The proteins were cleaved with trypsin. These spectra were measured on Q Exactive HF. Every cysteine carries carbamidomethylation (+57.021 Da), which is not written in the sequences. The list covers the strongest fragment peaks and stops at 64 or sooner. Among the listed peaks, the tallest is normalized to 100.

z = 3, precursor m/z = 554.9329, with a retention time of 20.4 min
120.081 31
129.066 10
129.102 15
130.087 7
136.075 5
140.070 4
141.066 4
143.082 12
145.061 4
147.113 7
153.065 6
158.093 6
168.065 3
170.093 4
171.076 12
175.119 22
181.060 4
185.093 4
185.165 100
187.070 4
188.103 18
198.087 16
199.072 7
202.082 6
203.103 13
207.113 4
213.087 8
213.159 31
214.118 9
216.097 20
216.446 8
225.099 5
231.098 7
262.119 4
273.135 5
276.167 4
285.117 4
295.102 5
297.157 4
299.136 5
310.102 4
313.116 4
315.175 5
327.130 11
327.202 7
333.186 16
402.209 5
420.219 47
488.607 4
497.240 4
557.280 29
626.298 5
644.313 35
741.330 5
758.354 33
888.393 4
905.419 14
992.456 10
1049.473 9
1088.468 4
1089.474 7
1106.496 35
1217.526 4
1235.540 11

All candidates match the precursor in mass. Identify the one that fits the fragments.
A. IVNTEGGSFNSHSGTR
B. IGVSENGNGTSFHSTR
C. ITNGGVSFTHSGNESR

IVNTEGGSFNSHSGTR (A).

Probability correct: 99%
Assigned peaks: 120.081 imm(F), 145.061 int GS, 158.093 y1-NH3, 175.119 y1, 185.165 a2, 187.070 int EG, 188.103 int NT-CO, 198.087 int NT-H2O, 202.082 int NS, 203.103 int TE-CO, 213.087 int TE-H2O, 213.159 b2, 214.118 int VN, 216.097 int NT, 225.099 int SH, 231.098 int TE, 262.119 int FN, 276.167 y2, 315.175 y3-H2O, 327.202 b3, 333.186 y3, 402.209 y4-H2O, 420.219 y4, 557.280 y5, 626.298 y6-H2O, 644.313 y6, 741.330 b8-NH3, 758.354 b8, 888.393 b9-NH3, 905.419 b9, 992.456 y9, 1049.473 y10, 1088.468 y11-H2O, 1089.474 b11-NH3, 1106.496 b11, 1217.526 y12-H2O, 1235.540 y12